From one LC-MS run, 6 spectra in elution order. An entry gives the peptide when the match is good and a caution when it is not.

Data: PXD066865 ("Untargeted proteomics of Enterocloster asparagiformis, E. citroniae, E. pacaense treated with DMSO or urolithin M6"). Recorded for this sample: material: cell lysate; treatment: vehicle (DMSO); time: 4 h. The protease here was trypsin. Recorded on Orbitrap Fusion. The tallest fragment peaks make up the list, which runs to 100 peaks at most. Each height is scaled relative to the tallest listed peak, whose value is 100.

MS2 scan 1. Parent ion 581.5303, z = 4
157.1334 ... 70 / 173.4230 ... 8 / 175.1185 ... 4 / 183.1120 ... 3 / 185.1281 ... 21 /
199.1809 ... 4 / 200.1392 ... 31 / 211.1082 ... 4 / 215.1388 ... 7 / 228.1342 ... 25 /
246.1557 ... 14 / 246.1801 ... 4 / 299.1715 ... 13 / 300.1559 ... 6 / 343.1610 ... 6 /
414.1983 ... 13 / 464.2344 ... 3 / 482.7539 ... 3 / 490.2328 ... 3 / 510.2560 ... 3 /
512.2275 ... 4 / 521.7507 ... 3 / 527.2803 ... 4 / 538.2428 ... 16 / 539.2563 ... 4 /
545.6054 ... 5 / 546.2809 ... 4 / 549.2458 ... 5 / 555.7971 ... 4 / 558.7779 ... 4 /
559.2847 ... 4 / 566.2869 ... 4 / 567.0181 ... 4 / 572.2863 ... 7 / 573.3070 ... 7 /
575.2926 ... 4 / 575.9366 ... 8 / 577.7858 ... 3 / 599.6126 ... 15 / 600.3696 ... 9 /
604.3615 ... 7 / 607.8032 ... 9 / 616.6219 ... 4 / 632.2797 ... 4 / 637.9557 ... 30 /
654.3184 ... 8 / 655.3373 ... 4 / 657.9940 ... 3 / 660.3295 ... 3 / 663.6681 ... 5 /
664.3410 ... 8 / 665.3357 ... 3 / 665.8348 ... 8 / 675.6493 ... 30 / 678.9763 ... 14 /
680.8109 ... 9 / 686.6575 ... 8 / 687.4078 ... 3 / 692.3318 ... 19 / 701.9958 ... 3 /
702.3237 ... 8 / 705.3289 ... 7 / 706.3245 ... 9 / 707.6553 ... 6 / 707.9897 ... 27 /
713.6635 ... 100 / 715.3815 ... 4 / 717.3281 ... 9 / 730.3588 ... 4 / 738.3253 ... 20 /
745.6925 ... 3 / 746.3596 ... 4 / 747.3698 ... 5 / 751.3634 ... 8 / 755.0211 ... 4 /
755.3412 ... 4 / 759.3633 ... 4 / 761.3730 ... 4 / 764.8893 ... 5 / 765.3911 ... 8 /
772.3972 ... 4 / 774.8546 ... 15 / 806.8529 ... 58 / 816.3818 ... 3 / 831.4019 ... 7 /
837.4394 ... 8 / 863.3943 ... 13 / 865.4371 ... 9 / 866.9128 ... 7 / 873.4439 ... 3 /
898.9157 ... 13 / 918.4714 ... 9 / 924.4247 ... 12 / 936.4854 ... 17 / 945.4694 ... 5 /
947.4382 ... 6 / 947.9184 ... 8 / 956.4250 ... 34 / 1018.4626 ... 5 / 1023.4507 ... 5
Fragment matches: 175.12 y1+ +R; 246.16 y2+ +A; 490.23 y4+ +DE; 747.37 y6+ +AK[+58.0055]; 1023.45 y8+ +EM[+15.9949]; 512.23 y8++; 680.81 y11++ +TVH; 738.33 y12++ +D; 806.85 y13++ +H; 538.24 y13+++; 863.39 y14++ +I; 575.94 y14+++; 898.92 y15++ +A; 599.61 y15+++; 956.43 y16++ +D; 637.96 y16+++; 675.65 y17+++ +L; 713.66 y18+++ +N; 751.36 y19+++ +L; 185.13 b2+ +AL; 299.17 b3+ +N; 527.28 b5+ +LD; 706.32 y12-CH4SO++; 774.85 y13-CH4SO++; 831.40 y14-CH4SO++; 866.91 y15-CH4SO++; 924.42 y16-CH4SO++; 947.44 y16-H2O++; 947.92 y16-NH3++; 510.26 b5-NH3+; 945.47 b9-H2O+; 573.31 b11-H2O++; 157.13 a2+; 200.14 int(LN-CO); 228.13 int(LN); 300.16 int(LDA); 343.16 int(NLD); 414.20 int(NLDA)
Best candidate: ALNLDAIHDTVHEM[+15.9949]AK[+58.0055]DEAR
Estimated confidence: 0.70
Not ruled out: another sequence or form 0.30

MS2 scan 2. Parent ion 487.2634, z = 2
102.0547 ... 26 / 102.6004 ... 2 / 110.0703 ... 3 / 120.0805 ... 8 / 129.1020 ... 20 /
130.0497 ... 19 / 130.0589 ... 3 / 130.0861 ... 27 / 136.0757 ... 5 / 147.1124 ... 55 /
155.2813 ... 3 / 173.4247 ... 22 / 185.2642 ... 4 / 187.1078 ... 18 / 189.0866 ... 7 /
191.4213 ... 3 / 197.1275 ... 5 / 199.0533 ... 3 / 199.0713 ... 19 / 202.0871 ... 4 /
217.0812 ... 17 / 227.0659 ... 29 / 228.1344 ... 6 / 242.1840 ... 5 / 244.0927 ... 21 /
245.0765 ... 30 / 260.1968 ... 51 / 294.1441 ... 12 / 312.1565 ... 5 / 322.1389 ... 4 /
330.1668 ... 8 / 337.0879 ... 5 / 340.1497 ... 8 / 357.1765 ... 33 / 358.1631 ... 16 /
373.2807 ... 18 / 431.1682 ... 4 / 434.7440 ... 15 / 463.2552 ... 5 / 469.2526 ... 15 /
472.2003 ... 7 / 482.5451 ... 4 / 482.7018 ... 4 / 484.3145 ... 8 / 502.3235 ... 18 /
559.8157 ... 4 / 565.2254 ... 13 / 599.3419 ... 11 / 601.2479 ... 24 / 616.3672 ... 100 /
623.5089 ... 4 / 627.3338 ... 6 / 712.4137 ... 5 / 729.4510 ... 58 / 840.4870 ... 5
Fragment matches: 147.11 y1+ +K; 260.20 y2+ +L; 373.28 y3+ +I; 502.32 y4+ +E; 616.37 y5+ +N; 729.45 y6+ +L; 245.08 b2+ +[+27.9949]-SE; 358.16 b3+ +L; 472.20 b4+ +N; 601.25 b5+ +E; 129.10 y1-H2O+; 130.09 y1-NH3+; 242.18 y2-H2O+; 484.31 y4-H2O+; 599.34 y5-NH3+; 840.49 y7-H2O+; 227.07 b2-H2O+; 340.15 b3-H2O+; 217.08 a2+; 330.17 a3+; 228.13 int(LN); 244.09 int(NE); 357.18 int(ELN); 102.05 immonium E
Best candidate: [+27.9949]-SELNEILK
Estimated confidence: 0.85
Not ruled out: another sequence or form 0.15
Modifications: formylation on the N-terminus
Species: [Clostridium] asparagiforme

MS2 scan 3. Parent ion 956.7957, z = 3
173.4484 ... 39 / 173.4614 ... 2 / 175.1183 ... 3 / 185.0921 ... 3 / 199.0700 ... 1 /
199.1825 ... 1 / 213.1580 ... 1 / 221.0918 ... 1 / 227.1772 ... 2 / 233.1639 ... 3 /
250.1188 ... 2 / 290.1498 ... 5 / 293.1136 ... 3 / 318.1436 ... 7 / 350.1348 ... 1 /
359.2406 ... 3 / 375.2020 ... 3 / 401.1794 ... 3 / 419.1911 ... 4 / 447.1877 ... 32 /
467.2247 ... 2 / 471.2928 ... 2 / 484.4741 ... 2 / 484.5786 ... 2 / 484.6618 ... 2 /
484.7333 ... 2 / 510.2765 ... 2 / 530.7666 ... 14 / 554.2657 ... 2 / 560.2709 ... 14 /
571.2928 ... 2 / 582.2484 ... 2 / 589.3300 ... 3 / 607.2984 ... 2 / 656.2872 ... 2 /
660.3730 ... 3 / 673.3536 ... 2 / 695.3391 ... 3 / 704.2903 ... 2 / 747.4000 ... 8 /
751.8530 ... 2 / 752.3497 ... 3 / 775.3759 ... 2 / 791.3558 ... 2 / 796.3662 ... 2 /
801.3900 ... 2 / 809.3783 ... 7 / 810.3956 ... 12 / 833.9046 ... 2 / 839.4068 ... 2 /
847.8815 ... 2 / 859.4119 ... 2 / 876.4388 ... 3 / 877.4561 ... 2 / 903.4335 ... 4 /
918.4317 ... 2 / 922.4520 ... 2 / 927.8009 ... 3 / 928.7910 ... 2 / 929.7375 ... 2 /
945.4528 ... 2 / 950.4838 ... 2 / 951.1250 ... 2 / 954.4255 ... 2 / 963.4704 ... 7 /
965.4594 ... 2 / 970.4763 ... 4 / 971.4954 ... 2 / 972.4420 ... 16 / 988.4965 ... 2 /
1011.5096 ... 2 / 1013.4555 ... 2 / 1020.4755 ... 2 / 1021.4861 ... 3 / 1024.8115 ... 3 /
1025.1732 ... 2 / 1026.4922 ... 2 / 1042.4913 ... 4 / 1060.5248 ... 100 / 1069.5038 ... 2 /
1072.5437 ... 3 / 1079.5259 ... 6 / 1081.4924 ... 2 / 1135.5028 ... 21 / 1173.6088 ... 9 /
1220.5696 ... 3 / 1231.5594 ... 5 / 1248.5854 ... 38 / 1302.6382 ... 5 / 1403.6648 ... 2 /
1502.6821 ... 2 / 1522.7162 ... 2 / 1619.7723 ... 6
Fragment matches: 175.12 y1+ +R; 359.24 y3+ +AI; 589.33 y5+ +TE; 660.37 y6+ +A; 747.40 y7+ +S; 876.44 y8+ +E; 963.47 y9+ +S; 1060.52 y10+ +P; 530.77 y10++; 1173.61 y11+ +I; 1302.64 y12+ +E; 1522.72 y14+ +GY; 1619.77 y15+ +P; 810.40 y15++; 467.22 b4+; 582.25 b5+ +D; 695.34 b6+ +L; 809.38 b7+ +N; 972.44 b8+ +Y; 1135.50 b9+ +Y; 1248.59 b10+ +L; 847.88 b14++; 859.41 y8-NH3+; 945.45 y9-H2O+; 801.39 y15-H2O++; 1021.49 y18-NH3++; 954.43 b8-H2O+; 1231.56 b10-NH3+; 185.09 int(PS); 221.09 int(GY); 293.11 int(YE); 318.14 int(PGY); 350.13 int(GYE); 447.19 int(PGYE); 560.27 int(PGYEI)
Best candidate: DIHTDLNYYLPGYEIPSESATEAIR via the M+1 peak
Estimated confidence: 0.99
Not ruled out: none found
Modifications: none
Species: Enterocloster citroniae

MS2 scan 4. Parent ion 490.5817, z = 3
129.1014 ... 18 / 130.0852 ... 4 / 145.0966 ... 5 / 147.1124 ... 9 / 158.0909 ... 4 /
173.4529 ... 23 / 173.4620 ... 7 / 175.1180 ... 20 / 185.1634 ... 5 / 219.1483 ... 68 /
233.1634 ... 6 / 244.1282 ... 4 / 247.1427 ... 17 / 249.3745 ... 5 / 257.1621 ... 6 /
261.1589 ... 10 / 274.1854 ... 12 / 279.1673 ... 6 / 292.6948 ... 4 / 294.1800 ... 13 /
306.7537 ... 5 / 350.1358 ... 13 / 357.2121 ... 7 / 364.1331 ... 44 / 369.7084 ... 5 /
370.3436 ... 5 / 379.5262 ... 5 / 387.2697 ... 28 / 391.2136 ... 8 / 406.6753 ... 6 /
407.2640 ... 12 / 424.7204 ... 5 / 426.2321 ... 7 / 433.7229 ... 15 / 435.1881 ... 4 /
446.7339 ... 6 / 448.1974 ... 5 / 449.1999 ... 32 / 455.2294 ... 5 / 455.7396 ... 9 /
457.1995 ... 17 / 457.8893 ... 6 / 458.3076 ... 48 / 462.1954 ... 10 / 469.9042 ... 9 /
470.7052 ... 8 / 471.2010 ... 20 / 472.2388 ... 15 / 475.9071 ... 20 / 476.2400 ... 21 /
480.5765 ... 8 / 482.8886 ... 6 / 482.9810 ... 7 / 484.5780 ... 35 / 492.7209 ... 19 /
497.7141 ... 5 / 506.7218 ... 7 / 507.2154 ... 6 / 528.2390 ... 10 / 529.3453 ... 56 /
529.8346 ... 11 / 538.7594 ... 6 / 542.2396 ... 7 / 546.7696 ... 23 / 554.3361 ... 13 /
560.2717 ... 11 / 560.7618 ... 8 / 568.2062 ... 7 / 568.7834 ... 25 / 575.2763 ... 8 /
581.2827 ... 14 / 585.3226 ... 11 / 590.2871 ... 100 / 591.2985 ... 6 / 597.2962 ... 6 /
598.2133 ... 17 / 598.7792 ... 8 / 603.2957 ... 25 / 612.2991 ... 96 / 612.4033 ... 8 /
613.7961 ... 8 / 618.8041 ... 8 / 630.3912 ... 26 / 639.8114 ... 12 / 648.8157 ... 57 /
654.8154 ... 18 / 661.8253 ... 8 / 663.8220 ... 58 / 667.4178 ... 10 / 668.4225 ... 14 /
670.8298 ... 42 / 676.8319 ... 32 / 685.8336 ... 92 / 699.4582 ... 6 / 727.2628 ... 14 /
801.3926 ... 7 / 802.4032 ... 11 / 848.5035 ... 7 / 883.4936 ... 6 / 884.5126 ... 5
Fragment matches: 175.12 y1+ +R; 274.19 y2+ +V; 387.27 y3+ +L; 458.31 y4+ +A; 529.35 y5+ +A; 630.39 y6+ +T; 455.74 y8++ +E[+37.9469]L; 568.78 y10++ +PE; 379.53 y10+++; 612.30 y11++ +S; 685.83 y12++ +F; 247.14 b2+ +VF; 560.27 b5+ +SPE; 727.26 b6+ +E[+37.9469]; 158.09 y1-NH3+; 257.16 y2-NH3+; 446.73 y8-H2O++; 603.30 y11-H2O++; 676.83 y12-H2O++; 219.15 a2+; 484.58 parent-H2O+++; 244.13 int(TAA); 357.21 int(LTAA)
Best candidate: VFSPEELTAALVR plus a calcium ion in place of two protons (+37.947 Da), site not determined
Estimated confidence: 0.90
Not ruled out: none found
Species: Enterocloster citroniae

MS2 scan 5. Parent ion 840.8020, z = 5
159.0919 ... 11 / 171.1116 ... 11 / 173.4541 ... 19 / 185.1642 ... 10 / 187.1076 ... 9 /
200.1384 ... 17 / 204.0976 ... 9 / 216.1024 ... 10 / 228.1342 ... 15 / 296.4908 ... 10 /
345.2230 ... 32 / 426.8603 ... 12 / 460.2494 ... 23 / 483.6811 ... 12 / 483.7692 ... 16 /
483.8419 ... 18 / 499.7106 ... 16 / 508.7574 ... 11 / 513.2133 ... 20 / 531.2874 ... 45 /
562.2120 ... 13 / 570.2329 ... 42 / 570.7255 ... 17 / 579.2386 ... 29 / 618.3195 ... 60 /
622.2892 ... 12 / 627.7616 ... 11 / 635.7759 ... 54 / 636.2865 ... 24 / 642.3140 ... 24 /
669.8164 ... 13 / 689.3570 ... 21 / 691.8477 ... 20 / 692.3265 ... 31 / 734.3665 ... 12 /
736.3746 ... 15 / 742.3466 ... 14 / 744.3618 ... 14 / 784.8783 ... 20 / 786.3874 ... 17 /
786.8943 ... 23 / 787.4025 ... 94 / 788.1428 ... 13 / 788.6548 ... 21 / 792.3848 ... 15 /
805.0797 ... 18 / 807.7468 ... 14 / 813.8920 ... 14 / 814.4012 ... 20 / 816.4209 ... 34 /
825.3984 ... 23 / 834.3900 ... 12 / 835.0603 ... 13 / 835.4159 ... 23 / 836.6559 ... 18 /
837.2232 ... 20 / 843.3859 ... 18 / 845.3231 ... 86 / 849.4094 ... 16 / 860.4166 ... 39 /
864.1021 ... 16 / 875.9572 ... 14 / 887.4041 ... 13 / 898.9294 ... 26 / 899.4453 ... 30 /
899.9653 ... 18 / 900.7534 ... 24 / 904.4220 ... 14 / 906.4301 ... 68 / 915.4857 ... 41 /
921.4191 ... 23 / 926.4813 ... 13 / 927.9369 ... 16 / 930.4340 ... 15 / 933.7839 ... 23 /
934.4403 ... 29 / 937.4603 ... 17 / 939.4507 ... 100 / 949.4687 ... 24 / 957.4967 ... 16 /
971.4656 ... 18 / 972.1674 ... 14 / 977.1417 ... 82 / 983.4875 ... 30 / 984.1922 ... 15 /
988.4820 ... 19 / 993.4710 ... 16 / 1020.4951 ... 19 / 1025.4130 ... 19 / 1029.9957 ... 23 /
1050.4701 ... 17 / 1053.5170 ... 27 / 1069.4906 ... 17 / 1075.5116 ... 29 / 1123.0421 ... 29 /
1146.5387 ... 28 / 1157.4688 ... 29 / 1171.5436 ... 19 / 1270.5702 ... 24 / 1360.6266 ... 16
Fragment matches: 345.22 y3+ +VAR; 460.25 y4+ +D; 531.29 y5+ +A; 618.32 y6+ +S; 689.36 y7+ +A; 860.42 y9+ +GN; 988.48 y10+ +Q; 1075.51 y11+ +S; 1146.54 y12+ +A; 642.31 y13++ +H; 691.85 y14++ +V; 784.88 y15++ +W; 898.93 y17++ +ID; 1030.00 y19++ +YV; 1123.04 y20++ +W; 887.40 y24+++; 906.43 y25+++ +G; 939.45 y26+++ +V; 977.14 y27+++ +I; 845.32 b7+; 1157.47 b10+ +PTN; 579.24 b10++; 1270.57 b11+ +I; 635.78 b11++; 692.33 b12++ +I; 786.39 y8-NH3+; 843.39 y9-NH3+; 971.47 y10-NH3+; 1025.41 b9-H2O+; 513.21 b9-H2O++; 570.23 b10-H2O++; 570.73 b10-NH3++; 171.11 int(VA); 200.14 int(NI-CO); 228.13 int(NI); 159.09 immonium W
Best candidate: LC[+58.0055]HGDFNPTNIIVGDDGKWYVIDWVHASQGNASADVAR via the M+1 peak
Estimated confidence: 0.90
Not ruled out: none found
Species: Enterocloster citroniae

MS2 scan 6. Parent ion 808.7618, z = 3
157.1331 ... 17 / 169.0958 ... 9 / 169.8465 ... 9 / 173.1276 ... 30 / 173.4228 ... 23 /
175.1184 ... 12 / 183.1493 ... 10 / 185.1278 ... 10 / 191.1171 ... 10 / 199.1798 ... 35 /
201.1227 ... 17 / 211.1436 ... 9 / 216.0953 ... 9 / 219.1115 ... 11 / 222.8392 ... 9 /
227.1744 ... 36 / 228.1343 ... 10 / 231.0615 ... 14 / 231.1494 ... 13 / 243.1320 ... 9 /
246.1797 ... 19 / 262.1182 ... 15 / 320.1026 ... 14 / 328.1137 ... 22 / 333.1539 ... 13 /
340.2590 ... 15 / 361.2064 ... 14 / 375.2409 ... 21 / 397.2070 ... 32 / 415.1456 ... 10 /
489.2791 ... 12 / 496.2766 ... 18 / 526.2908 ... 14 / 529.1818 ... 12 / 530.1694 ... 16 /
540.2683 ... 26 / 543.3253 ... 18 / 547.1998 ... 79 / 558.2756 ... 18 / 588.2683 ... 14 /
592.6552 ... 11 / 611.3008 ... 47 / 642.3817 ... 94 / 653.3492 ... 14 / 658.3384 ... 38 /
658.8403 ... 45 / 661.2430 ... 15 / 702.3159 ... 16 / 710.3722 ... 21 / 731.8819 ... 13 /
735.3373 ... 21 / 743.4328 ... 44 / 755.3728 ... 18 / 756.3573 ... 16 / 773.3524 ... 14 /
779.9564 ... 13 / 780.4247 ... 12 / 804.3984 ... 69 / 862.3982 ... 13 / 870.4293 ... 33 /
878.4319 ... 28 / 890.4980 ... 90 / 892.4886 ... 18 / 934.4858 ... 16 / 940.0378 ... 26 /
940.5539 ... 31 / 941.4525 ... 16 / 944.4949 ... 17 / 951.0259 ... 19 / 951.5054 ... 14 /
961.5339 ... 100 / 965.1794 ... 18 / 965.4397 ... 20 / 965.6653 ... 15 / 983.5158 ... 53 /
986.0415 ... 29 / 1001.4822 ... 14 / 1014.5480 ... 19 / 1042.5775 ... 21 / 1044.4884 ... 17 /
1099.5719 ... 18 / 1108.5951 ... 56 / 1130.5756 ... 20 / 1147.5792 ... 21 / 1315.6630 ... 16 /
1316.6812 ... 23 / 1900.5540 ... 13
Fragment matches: 246.18 y2+ +VK; 361.21 y3+ +D; 642.38 y6+ +PLA; 743.43 y7+ +T; 890.50 y8+ +F; 961.53 y9+ +A; 1108.60 y10+ +F; 375.24 b3+ +KVF; 543.33 b5+ +PA; 870.43 b8+ +PDD; 983.52 b9+ +I; 1130.58 b10+ +F; 1315.66 b12+ +NA; 658.34 b12++; 731.88 b13++ +F; 944.49 y9-NH3+; 211.14 b2-NH3+; 228.13 b4-NH3++; 328.11 int(PDD); 333.15 int(FNA); 397.21 int(PLAD); 496.28 int(PLADV); 588.27 int(PDDIF); 658.84 b12++ iso1
Best candidate: KVFPAPDDIFNAFAFTPLADVK via the M+1 peak
Estimated confidence: 0.99
Not ruled out: none found
Modifications: none
Species: Enterocloster citroniae